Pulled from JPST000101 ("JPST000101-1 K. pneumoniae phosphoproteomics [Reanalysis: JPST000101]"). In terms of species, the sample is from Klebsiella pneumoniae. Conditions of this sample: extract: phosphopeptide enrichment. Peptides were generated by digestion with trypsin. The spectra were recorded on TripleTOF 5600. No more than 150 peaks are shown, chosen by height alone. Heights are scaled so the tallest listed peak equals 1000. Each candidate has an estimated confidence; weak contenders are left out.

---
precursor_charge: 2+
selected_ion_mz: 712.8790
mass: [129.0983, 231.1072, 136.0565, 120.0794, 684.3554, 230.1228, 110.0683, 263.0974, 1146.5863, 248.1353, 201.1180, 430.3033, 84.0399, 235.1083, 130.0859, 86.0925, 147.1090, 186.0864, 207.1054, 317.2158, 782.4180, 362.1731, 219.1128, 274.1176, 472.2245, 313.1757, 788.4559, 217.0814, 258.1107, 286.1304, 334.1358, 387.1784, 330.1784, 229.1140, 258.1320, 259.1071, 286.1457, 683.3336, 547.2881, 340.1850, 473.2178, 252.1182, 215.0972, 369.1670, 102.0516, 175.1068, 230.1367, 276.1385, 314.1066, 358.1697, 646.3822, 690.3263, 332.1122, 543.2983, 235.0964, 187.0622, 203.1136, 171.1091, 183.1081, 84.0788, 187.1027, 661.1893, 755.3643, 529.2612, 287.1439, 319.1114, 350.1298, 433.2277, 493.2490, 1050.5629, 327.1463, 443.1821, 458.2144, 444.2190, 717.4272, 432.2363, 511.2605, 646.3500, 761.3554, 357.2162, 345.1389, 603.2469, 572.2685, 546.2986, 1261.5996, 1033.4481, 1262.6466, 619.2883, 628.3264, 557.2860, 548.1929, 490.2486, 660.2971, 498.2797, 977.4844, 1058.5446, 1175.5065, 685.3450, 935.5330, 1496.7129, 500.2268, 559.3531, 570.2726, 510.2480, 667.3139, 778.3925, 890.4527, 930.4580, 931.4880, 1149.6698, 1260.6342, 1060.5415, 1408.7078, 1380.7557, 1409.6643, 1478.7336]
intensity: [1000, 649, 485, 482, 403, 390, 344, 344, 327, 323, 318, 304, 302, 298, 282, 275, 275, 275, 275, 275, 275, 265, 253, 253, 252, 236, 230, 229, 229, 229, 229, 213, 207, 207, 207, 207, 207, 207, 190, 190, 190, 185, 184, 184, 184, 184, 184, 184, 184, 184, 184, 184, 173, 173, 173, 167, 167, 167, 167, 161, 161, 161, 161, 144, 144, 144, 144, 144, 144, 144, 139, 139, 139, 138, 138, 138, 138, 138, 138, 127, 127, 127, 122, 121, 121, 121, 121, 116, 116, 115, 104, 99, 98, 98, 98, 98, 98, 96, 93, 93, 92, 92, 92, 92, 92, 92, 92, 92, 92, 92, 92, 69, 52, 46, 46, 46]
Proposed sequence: QFVDFAASELGIK (99%)
Chemical formula: C66H101N15O20; Calculated mass: 1423.7347 Da; Backbone bonds with an ion: 9 of 12; Protein match: GDP-mannose 4,6-dehydratase (gmd, Q5KQY5); Protein positions: 272-284; Taxon: Klebsiella pneumoniae; Precursor neutral mass: 1423.743 Da; Order not shown by the fragments: Q1-F2, G11-K13
Ions assigned:
| m/z | ion |
|---|---|
| 317.2158 | y3 |
| 430.3033 | y4 |
| 559.3531 | y5 |
| 646.3822 | y6 |
| 717.4272 | y7 |
| 788.4559 | y8 |
| 935.5330 | y9 |
| 1050.5629 | y10 |
| 276.1385 | b2 |
| 130.0859 | y1-NH3 |
| 259.1071 | b2-NH3 |
| 358.1697 | b3-NH3 |
| 472.2245 | b4-H2O |
| 473.2178 | b4-NH3 |
| 619.2883 | b5-H2O |
| 690.3263 | b6-H2O |
| 761.3554 | b7-H2O |
| 1260.6342 | b12-H2O |
| 1261.5996 | b12-NH3 |
| 248.1353 | a2 |
| 120.0794 | immonium F |